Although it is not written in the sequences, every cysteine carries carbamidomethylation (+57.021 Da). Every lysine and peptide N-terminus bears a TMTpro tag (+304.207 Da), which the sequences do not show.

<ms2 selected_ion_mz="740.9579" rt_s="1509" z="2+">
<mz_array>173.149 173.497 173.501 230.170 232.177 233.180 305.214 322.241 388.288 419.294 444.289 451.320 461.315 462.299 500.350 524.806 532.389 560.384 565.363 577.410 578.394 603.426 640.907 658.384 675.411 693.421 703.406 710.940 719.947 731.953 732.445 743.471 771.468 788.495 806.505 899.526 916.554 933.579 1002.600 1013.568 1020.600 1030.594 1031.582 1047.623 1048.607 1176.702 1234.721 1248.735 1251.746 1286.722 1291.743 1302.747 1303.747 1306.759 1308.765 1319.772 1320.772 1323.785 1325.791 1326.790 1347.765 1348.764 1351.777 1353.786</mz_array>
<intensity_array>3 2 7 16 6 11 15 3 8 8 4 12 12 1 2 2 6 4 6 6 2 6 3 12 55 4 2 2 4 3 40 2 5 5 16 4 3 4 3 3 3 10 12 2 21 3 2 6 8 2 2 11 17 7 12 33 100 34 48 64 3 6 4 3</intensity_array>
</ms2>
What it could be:
  RVDIQNK [0.99]
Modified residues: only the fixed ones; Formula: C52[13C]14H115N15[15N]4O18; Calculated mass: 1479.9019 Da; Cleavages seen: 6 of 6; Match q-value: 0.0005; Protein: Purine rich element binding protein A (Pura, A0A8I5YBE8); Protein positions: 64-70; Neutral mass: 1479.901 Da
Ions assigned: whole tag = 305.21, y1 = 451.32, b1 = 461.32, a2 = 532.39, b2 = 560.38, y2 = 565.36, b3-NH3 = 658.38, b3 = 675.41, y3 = 693.42, prec-H2O^2+ = 731.95, prec-NH3^2+ = 732.45, b4-NH3 = 771.47, b4 = 788.50, y4 = 806.51, b5-NH3 = 899.53, b5 = 916.55, a6 = 1002.60, b6-NH3 = 1013.57, y6 = 1020.60, b6 = 1030.59

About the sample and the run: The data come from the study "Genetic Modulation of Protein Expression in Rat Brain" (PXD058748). Sample origin: Rattus norvegicus. The sample: material: whole brain. enzyme=trypsin. Setup: Orbitrap Fusion, HCD.